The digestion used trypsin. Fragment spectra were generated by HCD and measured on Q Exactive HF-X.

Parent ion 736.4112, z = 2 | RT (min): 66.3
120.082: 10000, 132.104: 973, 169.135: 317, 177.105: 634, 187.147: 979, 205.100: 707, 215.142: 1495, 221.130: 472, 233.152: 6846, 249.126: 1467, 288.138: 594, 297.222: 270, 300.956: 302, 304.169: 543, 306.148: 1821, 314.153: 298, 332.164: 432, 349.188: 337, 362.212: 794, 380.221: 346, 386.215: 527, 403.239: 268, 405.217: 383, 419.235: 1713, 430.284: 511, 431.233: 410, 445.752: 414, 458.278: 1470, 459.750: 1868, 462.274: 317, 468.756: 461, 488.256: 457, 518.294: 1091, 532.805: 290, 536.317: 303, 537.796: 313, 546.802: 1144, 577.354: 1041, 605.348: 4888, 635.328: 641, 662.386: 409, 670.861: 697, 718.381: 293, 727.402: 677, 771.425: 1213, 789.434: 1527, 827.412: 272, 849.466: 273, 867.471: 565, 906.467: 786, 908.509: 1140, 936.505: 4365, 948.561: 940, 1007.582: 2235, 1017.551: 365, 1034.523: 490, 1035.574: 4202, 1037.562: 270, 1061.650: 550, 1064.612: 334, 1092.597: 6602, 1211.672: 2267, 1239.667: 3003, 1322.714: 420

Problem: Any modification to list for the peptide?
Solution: No modification to report.

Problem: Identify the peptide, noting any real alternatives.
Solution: {"RSTIFPSFVGFTI": "99%"}

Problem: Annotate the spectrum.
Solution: imm. F = 120.08; y1 = 132.10; internal-GF-CO = 177.11; internal-GF = 205.10; y2-H2O = 215.14; internal-FT-CO = 221.13; y2 = 233.15; internal-FT = 249.13; internal-GFT-H2O = 288.14; internal-FVG = 304.17; internal-GFT = 306.15; internal-FPS-H2O = 314.15; internal-FPS = 332.16; y3-H2O = 362.21; y3 = 380.22; b7-H2O 2+ = 386.22; internal-VGFT = 405.22; y4-H2O = 419.24; a4 = 430.28; internal-PSFV = 431.23; b4 = 458.28; b8-H2O 2+ = 459.75; b8 2+ = 468.76; internal-PSFVG = 488.26; b9 2+ = 518.29; y5 = 536.32; b10-H2O 2+ = 537.80; b10 2+ = 546.80; a5 = 577.35; b5 = 605.35; internal-PSFVGF = 635.33; b12 2+ = 670.86; p-H2O 2+ = 727.40; b7-H2O = 771.43; b7 = 789.43; y8-H2O = 849.47; y8 = 867.47; a8 = 908.51; b8 = 936.51; a9 = 1007.58; b9 = 1035.57; b10 = 1092.60; a11 = 1211.67; b11 = 1239.67; b12-H2O = 1322.71

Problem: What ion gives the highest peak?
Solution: Peak m/z 120.082 -> imm. F: the immonium ion of phenylalanine.

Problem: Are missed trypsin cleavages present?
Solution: 1 in total, after R1.

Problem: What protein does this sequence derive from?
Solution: Small ribosomal subunit protein uS19 (rpsS, A0AB35FZX3, Leuconostoc gelidum), residues 37 to 49.